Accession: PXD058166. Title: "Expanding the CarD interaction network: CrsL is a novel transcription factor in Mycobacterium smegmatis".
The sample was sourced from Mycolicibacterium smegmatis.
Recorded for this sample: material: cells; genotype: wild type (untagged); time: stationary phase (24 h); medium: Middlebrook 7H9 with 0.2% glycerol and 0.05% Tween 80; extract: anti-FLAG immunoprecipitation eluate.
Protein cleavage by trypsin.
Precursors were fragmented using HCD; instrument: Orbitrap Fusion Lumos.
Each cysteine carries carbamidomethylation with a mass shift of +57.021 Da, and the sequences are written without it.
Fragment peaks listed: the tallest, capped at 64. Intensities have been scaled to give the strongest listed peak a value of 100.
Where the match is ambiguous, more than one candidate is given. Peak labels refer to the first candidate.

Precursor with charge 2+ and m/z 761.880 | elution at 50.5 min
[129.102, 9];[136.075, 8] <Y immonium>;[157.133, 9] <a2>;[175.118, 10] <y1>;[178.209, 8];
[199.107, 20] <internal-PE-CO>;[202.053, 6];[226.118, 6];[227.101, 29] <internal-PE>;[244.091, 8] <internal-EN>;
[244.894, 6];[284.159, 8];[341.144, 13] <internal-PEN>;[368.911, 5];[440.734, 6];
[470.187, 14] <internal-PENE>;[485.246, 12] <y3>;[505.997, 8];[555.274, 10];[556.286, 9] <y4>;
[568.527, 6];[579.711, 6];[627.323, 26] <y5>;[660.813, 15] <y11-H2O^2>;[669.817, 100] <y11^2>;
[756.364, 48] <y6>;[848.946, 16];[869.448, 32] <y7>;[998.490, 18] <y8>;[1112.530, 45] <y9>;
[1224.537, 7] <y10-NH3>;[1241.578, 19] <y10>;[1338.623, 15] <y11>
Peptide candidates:
1. IAPENELEAAFYR: confident
Mods: none
Calculated mass: 1521.7464 Da
Precursor neutral mass: 1521.745 Da
Stretches of unproven order: I1-A2, F11-Y12